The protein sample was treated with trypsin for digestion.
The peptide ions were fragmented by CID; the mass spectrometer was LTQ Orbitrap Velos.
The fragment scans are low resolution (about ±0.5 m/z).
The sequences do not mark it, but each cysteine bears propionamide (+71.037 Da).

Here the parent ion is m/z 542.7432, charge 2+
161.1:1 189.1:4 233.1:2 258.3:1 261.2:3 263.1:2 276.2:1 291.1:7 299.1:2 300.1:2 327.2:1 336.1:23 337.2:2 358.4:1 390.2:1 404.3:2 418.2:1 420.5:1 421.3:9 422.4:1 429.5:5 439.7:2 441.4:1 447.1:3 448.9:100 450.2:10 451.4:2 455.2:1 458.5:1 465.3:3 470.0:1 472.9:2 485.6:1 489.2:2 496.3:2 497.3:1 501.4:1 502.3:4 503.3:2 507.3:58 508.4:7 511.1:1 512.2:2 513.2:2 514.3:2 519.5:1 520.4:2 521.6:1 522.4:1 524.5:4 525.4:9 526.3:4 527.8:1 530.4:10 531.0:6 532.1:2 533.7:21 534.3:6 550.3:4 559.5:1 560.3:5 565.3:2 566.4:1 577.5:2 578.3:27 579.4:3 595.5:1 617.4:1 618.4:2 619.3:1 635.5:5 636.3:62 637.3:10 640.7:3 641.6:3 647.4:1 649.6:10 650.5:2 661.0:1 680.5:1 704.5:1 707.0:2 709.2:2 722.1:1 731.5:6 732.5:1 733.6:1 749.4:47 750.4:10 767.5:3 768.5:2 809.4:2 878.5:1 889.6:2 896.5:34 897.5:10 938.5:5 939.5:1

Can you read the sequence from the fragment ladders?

Given a precursor m/z of 542.7432 and a charge of 2+, the neutral mass equals 1083.472 Da.

In the y series, reading runs from the C-terminus and begins at water plus a proton (19.018):
y 450.2: +431.2 = an unresolved gap
y 507.3: +57.1 = G
y 636.3: +129.0 = E
y 749.4: +113.1 = L/I
y 896.5: +147.1 = F
Remaining mass between the last y ion and MH+: 188.0 = possibly G + M, or S + T

b ions read from the N-terminal end; the starting point is a proton (1.007):
b2 189.1: +188.1 = possibly G + M, or S + T
b3 336.1: +147.0 = F
b5 578.3: +242.2 = possibly E + L/I, or K/Q + N
b7 809.4: +231.1 = possibly C(+71.04) + G
b8 938.5: +129.1 = E
From the final b ion to the full peptide (MH+, water subtracted): 128.0 = K/Q

b 809.4 plus y 450.2 differs from the neutral mass plus two protons by 174.1 = C(+71.04)

Partial sequence: [188.1]FLEGCE(K/Q). Leu and Ile weigh the same, so both are written L.

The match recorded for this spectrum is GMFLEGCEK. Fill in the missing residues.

188.1 Da is GM, whose residues add up to 188.062.
Its calculated mass is 1083.473 Da, and the precursor gives 1083.472.

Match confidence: firm, 99%
Identified fragments:
m/z 189.1: b2
m/z 336.1: b3
m/z 421.3: a4
m/z 448.9: y7(2+)
m/z 450.2: y3
m/z 451.4: y3 iso1
m/z 507.3: y4
m/z 508.4: y4 iso1
m/z 533.7: precursor-H2O(2+)
m/z 550.3: a5
m/z 560.3: b5-H2O
m/z 578.3: b5
m/z 579.4: b5 iso1
m/z 636.3: y5
m/z 637.3: y5 iso1
m/z 731.5: y6-H2O
m/z 732.5: y6-H2O iso1
m/z 749.4: y6
m/z 750.4: y6 iso1
m/z 809.4: b7
m/z 896.5: y7
m/z 897.5: y7 iso1
m/z 938.5: b8
m/z 939.5: b8 iso1